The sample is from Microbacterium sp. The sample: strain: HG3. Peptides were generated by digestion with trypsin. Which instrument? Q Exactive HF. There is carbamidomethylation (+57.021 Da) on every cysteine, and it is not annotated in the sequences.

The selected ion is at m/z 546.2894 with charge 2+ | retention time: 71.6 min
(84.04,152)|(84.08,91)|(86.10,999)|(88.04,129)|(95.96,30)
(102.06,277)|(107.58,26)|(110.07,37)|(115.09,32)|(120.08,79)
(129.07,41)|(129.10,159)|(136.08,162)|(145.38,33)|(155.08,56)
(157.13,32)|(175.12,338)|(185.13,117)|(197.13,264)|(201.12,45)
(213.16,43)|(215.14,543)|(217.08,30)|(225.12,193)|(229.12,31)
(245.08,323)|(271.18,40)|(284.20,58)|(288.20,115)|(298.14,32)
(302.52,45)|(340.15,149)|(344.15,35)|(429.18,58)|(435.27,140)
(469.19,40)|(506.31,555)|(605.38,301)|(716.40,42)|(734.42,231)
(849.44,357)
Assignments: 175.12 y1, 288.20 y2, 435.27 y3, 506.31 y4, 605.38 y5, 734.42 y6, 849.44 y7, 271.18 y2-NH3, 716.40 y6-H2O, 225.12 b2-H2O, 340.15 b3-H2O, 469.19 b4-H2O, 102.06 a1, 215.14 a2, 201.12 LD-CO internal, 217.08 DE-CO internal, 229.12 LD internal, 245.08 DE internal, 344.15 DEV internal, 84.04 Imm-E-H2O, 86.10 Imm-L/I, 88.04 Imm-D, 120.08 Imm-F
Top candidate: ELDEVAFLR
Chance of being right: 99%
PTMs: none
Calculated monoisotopic mass: 1090.5659 Da
Intensity explained: 80%
Observed mass: 1090.564 Da